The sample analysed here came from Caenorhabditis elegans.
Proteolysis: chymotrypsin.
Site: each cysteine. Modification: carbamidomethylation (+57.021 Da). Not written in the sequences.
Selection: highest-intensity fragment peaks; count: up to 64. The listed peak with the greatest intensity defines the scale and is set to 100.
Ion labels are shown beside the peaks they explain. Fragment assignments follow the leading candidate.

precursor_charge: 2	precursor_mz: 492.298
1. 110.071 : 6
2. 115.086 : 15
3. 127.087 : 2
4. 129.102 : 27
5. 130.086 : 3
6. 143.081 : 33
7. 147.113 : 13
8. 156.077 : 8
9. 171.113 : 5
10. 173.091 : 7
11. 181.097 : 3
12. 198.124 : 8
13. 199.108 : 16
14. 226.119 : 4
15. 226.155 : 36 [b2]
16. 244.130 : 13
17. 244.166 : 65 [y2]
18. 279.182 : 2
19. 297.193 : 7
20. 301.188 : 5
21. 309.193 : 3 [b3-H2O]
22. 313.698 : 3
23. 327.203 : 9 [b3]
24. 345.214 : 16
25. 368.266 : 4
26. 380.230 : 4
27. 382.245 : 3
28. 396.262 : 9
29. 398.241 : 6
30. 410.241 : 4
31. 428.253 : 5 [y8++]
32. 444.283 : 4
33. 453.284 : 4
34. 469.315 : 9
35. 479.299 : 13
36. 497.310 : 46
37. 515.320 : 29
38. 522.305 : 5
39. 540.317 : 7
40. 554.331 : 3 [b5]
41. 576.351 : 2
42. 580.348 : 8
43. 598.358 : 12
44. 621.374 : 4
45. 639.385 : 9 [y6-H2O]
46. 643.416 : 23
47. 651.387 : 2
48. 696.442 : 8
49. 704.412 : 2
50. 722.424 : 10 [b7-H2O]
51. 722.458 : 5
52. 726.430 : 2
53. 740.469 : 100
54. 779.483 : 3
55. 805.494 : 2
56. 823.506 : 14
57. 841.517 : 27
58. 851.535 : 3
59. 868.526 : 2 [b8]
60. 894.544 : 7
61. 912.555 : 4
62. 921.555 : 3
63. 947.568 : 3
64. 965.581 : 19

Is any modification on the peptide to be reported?
None.

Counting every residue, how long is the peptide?
The peptide is 9 residues long.

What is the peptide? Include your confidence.
KPTQVSVKP (90%)
Probable second peptide in the scan: AATPKAVTPK/2 at m/z 492.30, with 143.081 b2, 147.113 y1, 244.130 b3, 345.214 y3, 444.283 y4, 515.320 y5, 540.317 b6, 643.416 y6, 740.469 y7, 841.517 y8, 912.555 y9